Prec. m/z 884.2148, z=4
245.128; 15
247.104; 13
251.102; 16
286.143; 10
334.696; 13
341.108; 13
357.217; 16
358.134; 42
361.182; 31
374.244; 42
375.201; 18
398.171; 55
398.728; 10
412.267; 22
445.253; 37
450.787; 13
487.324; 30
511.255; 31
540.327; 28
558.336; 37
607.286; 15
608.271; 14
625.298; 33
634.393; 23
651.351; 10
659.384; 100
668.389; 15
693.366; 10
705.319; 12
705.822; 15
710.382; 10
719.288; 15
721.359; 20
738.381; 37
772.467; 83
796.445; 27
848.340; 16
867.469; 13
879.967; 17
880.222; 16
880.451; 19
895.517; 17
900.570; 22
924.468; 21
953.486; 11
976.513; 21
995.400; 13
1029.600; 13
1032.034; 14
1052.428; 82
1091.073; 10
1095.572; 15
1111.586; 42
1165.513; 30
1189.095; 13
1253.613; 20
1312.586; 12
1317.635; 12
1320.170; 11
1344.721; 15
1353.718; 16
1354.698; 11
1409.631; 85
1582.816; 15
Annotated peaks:
ion	m/z
y4+	445.253
y5+ +L	558.336
y6+ +T	659.384
y7+ +L	772.467
y8+ +K	900.570
y8++	450.787
y9+ +E	1029.600
y12+ +GEE	1344.721
y17++	976.513
y17+++	651.351
y19++ +TQ	1091.073
y23++	1320.170
y23+++	880.451
b4+	412.267
b5+ +Q	540.327
b6+ +Q	668.389
b6++	334.696
b7+ +Q	796.445
b7++	398.728
b8+ +V	895.517
b10+ +TD	1111.586
b12+ +LE	1353.718
b14+ +TQ	1582.816
b16++ +HQ	924.468
b19++ +TLQ	1095.572
b23++	1317.635
y18-NH3++	1032.034
precursor-NH3++++	879.967
TLAA internal	357.217
precursor-NH3++++ isotope	880.222
Best match: RAALQQQVTDLETQHQTLQGEEEKLTLAAQR - very high
Modifications: none
Chemical formula: C148H249N47O53
Precursor mass error: +1.9 ppm
Share of listed intensity explained: 46%
Cleavages seen: 16 of 30
Precursor neutral mass: 3532.830 Da
Residues whose order the peaks leave open: R1-L4, T9-D10, L11-E12, T13-Q14, H15-Q16, T17-Q19, G20-E22, A28-R31

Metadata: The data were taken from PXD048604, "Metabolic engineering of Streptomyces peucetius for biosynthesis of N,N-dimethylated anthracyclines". Species sampled: Streptomyces peucetius subsp. caesius. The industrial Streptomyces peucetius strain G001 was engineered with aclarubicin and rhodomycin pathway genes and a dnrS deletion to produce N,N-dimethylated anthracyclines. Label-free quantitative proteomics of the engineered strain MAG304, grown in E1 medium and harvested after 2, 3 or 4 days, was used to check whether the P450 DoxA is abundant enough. The enzyme used for digestion was trypsin. The instrument was Q Exactive HF, and the fragmentation method was HCD.